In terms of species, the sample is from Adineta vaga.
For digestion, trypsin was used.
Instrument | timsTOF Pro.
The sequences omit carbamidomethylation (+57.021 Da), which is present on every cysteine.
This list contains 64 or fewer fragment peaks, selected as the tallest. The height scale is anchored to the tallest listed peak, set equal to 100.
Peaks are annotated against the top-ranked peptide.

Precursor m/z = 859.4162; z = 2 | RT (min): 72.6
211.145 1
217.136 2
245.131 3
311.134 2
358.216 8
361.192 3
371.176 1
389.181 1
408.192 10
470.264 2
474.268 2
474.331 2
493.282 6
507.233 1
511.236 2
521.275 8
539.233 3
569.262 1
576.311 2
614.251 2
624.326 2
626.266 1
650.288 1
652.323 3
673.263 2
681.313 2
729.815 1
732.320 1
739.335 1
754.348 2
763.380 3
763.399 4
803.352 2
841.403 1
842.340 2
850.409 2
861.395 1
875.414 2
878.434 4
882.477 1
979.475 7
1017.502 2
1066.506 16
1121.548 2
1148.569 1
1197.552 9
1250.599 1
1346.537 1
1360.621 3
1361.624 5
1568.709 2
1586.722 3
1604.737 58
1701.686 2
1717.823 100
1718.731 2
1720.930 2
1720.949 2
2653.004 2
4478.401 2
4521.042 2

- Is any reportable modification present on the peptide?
  No, nothing to report.

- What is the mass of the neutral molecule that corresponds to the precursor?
  1716.818 Da, i.e. (m/z − 1.00728) × 2.

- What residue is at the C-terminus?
  The residue is lysine (K).

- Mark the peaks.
  474.331 is y4, 763.399 is y6, 878.434 is y7, 979.475 is y8, 1066.506 is y9, 1197.552 is y10, 1360.621 is y11, 754.348 is y12++, 1604.737 is y13, 211.145 is b2, 358.216 is b3, 521.275 is b4, 652.323 is b5, 739.335 is b6, 861.395 is y7-NH3, 1586.722 is y13-H2O, 493.282 is a4, 624.326 is a5, 850.409 is precursor-H2O++, 1717.823 is precursor, 217.136 is int(PF-CO), 245.131 is int(PF), 408.192 is int(PFY), 539.233 is int(PFYM), 626.266 is int(PFYMS), 1361.624 is y11 isotope

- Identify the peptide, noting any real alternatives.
  1. IPFYMSTDCETLLK (confidence 99%)

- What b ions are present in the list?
  b2, b3, b4, b5 and b6.

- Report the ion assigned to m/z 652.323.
  m/z 652.323 is identified as b5, representing the first 5 residues (IPFYM), charge 1+.

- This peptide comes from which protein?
  non-specific serine/threonine protein kinase (EDS130_LOCUS7261, A0A813W2L5, Adineta ricciae), residues 297 to 310; the same sequence is also encoded elsewhere (other genes: 16).